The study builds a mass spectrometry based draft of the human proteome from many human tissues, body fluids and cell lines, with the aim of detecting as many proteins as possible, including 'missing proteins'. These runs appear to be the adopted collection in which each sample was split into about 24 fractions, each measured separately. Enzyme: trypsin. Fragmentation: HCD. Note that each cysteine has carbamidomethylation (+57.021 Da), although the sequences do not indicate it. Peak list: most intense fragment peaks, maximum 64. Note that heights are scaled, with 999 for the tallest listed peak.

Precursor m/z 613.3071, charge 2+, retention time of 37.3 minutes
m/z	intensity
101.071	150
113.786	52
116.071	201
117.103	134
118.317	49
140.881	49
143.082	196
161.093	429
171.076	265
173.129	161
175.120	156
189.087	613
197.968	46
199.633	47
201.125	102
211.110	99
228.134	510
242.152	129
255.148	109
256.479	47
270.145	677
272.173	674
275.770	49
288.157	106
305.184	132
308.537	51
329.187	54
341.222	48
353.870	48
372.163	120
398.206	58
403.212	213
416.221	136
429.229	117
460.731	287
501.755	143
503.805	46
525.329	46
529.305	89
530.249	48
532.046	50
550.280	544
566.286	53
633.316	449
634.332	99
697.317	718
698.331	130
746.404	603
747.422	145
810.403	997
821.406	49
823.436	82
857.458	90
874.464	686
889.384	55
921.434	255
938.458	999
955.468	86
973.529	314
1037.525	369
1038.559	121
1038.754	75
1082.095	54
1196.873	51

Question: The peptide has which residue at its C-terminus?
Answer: It is arginine (R).

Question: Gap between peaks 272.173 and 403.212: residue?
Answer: Observed 131.039, residue mass 131.040, matched to methionine (M).

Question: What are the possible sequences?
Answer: STVQLM(ox)FMPR
Posterior probability: 99%
Runners-up: none

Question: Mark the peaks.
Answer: 101.07 Q immonium | 161.09 a2 | 171.08 b2-H2O | 173.13 int(TV-CO) | 175.12 y1 | 189.09 b2 | 201.13 int(TV) | 228.13 int(VQ) | 242.15 int(QL) | 255.15 y2-NH3 | 270.15 b3-H2O | 272.17 y2 | 288.16 b3 | 341.22 int(VQL) | 398.21 b4-H2O | 403.21 y3 | 416.22 b4 | 529.31 b5 | 550.28 y4 | 633.32 y5-CH4SO | 697.32 y5 | 746.40 y6-CH4SO | 810.40 y6 | 874.46 y7-CH4SO | 921.43 y7-NH3 | 938.46 y7 | 973.53 y8-CH4SO | 1037.53 y8

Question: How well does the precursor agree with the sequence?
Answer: m/z (calc) = 613.3070; error = +0.1 ppm.

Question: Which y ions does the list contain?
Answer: y1, y2, y3, y4, y5, y6, y7 and y8.